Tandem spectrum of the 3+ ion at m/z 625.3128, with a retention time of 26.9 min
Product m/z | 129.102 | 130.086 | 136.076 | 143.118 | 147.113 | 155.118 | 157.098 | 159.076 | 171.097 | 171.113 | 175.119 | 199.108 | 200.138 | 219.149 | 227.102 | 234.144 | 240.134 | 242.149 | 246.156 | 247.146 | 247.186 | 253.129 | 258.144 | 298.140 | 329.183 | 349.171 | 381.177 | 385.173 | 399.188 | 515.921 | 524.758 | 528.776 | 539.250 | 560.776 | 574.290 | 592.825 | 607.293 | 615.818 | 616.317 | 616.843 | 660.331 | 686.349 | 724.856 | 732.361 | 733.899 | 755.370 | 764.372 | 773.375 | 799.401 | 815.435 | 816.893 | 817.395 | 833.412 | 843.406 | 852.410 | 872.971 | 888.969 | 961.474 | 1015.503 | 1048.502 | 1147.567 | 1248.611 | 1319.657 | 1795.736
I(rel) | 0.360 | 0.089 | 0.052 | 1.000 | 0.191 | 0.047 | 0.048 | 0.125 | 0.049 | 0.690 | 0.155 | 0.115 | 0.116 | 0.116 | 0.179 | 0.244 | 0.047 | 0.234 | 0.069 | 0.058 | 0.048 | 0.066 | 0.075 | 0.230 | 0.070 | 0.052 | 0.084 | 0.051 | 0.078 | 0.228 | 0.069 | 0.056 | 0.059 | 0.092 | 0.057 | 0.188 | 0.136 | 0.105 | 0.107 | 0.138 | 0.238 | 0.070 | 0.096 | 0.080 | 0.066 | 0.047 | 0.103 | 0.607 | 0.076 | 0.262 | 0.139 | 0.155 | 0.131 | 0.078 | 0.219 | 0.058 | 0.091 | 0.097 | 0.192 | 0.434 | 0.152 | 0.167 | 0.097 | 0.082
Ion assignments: 143.118 (a2), 171.113 (b2), 773.375 (y14²⁺), 1048.502 (y9), 660.331 (y12²⁺), 242.149 (b3), 298.140 (int(PEA)), 852.410 (y16²⁺), 227.102 (int(PE)), 1248.611 (y11), 175.119 (y1), 817.395 (y15²⁺+i), 1147.567 (y10), 816.893 (y15²⁺), 833.412 (y7), 159.076 (int(AS)), 200.138 (int(KA)), 199.108 (int(PE-CO)), 616.317 (y11-H2O²⁺+i), 615.818 (y11-H2O²⁺), 764.372 (y14-H2O²⁺), 1319.657 (y12), 961.474 (y8), 724.856 (y13²⁺), 732.361 (y6), 399.188 (int(PEAT)), 843.406 (y16-H2O²⁺), 258.144 (int(VAS)), 329.183 (b4), 246.156 (y2), 524.758 (y9²⁺), 574.290 (y10²⁺), 385.173 (int(ASPE)), 240.134 (int(VAS-H2O))
Proposed sequence: AVASPEATVSQTDENKAR (confidence 99%)
Formula: C76H128N24O31
Calculated mass: 1872.9177 Da
Error: -0.6 ppm
Intensity explained: 66%
Bonds covered: 13 of 17
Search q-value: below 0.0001
Order taken from the database: A1-V2, D13-K16

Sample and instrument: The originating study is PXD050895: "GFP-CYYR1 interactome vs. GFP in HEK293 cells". The sample was sourced from Homo sapiens. Sample conditions: strain: HEK293; material: cell lysate; extract: GFP-Trap affinity pull-down. Digestion was done with trypsin. Note that the data were acquired on Q Exactive HF-X with HCD fragmentation.